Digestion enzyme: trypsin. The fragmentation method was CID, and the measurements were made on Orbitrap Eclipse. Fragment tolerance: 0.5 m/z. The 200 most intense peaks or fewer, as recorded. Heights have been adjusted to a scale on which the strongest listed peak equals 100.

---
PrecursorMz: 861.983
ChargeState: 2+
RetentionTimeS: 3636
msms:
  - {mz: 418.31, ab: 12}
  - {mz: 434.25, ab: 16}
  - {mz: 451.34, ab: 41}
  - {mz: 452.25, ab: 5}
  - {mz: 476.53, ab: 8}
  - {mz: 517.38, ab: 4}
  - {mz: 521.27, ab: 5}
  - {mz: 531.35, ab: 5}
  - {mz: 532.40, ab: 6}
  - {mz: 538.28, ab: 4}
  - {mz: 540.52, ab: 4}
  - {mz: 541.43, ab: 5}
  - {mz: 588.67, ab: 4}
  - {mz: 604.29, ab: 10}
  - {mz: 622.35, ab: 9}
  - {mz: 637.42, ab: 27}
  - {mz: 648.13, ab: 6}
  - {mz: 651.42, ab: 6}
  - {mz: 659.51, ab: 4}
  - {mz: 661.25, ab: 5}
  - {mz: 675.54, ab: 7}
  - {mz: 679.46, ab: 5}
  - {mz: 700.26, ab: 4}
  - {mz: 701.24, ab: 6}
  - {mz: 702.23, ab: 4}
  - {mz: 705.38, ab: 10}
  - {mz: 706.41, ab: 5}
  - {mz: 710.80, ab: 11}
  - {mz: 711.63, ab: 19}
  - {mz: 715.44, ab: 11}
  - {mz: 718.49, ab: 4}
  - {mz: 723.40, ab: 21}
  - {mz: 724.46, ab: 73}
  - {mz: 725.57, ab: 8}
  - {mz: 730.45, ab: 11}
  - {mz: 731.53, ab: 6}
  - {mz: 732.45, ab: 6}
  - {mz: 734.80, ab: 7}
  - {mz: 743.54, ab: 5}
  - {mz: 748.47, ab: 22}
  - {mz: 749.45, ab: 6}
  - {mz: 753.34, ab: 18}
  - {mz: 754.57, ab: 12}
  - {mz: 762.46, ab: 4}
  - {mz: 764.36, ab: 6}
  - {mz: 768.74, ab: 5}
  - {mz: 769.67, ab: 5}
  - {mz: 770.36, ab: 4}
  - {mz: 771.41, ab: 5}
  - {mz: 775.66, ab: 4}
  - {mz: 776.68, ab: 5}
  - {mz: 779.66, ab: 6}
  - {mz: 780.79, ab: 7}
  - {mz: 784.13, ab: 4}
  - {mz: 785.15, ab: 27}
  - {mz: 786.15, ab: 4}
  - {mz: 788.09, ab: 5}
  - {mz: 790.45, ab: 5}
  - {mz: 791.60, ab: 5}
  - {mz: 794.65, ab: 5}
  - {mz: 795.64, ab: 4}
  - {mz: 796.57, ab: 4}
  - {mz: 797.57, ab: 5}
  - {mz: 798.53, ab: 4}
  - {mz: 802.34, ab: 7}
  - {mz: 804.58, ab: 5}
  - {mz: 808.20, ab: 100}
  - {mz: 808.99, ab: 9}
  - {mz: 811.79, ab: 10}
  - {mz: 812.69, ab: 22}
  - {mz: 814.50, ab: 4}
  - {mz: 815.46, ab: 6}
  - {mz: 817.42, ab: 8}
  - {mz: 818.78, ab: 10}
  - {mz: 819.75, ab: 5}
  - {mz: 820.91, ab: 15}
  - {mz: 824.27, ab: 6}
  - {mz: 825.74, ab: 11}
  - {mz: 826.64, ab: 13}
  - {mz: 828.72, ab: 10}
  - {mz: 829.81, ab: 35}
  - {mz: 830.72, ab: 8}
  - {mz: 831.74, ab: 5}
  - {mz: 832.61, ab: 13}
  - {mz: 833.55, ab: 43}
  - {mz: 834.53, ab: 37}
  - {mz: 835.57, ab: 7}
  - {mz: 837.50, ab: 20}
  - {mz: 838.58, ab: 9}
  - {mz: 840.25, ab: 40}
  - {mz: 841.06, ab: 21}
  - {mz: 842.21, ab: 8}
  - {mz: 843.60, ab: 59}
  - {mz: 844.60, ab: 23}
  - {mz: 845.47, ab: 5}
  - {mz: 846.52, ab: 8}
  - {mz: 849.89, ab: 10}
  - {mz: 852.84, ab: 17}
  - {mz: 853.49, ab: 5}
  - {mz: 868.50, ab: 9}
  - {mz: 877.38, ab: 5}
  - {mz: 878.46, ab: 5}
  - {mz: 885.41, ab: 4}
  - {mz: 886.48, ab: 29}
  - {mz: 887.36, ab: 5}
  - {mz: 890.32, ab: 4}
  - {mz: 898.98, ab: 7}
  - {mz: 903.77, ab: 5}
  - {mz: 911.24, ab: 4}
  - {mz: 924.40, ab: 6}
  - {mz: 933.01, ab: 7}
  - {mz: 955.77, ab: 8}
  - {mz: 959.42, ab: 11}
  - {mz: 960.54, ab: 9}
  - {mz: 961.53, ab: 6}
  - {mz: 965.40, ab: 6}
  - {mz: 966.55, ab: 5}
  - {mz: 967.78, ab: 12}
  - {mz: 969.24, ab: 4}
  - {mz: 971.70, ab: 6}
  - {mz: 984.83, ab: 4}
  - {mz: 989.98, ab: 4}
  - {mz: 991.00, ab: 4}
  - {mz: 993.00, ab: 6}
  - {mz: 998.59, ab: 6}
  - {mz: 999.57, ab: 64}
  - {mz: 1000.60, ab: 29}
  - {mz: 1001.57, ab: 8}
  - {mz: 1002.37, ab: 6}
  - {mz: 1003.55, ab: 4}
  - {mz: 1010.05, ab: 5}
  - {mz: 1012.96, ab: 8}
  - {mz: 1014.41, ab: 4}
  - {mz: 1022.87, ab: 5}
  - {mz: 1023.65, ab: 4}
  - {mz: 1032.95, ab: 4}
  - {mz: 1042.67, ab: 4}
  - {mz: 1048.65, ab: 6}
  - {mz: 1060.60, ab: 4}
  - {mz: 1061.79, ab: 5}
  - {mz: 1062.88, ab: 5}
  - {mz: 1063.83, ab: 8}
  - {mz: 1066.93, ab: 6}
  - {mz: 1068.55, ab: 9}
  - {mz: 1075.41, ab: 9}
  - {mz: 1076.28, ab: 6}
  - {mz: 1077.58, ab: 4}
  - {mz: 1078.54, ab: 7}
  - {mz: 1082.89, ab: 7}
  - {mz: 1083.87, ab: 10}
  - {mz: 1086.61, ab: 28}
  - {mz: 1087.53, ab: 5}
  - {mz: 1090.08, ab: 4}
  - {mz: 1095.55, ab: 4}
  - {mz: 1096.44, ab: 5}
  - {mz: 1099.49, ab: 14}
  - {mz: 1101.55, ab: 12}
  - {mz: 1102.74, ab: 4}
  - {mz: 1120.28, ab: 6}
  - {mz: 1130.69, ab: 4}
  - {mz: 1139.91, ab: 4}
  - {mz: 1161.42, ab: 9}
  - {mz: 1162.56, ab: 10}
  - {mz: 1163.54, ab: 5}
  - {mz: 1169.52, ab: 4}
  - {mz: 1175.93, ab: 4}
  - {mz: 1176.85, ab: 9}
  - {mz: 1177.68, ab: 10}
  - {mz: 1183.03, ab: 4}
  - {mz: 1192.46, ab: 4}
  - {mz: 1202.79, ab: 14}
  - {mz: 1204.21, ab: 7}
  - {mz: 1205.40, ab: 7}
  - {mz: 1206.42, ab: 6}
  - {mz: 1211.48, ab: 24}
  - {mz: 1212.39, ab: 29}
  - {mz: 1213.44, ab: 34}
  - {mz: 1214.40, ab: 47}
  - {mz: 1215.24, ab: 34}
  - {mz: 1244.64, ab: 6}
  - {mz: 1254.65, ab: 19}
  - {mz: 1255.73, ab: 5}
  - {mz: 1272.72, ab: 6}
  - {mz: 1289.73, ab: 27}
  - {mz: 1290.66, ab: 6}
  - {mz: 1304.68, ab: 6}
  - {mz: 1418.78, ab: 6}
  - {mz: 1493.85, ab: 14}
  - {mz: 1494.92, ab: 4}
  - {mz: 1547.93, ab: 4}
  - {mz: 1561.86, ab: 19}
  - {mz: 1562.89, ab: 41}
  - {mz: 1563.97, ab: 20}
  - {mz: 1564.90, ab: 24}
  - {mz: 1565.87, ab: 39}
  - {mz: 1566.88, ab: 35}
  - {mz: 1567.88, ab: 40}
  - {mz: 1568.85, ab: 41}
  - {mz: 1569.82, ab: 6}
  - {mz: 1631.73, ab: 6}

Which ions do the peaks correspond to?
451.34: y1 +K(tmtpro), 637.42: y2 +W, 724.46: y3 +S, 837.50: y4 +I, 1000.60: y5 +Y, 1101.55: y6 +T, 1202.79: y7 +T, 1289.73: y8 +S, 434.25: b1 +(tmtpro)-E, 521.27: b2 +S, 622.35: b3 +T, 723.40: b4 +T, 886.48: b5 +Y, 999.57: b6 +I, 1086.61: b7 +S, 604.29: b3-H2O, 705.38: b4-H2O, 868.50: b5-H2O, 1068.55: b7-H2O, 1254.65: b8-H2O, 452.25: y1 isotope, 725.57: y3 isotope, 838.58: y4 isotope, 887.36: b5 isotope, 1001.57: y5 isotope, 1087.53: b7 isotope, 1102.74: y6 isotope, 1255.73: b8-H2O isotope, 1290.66: y8 isotope

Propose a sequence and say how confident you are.
#1 (tmtpro)-ESTTYISWK(tmtpro) (99%)

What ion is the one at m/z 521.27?
The m/z 521.27 peak is b2, meaning the first 2 residues (ES), charge 1+.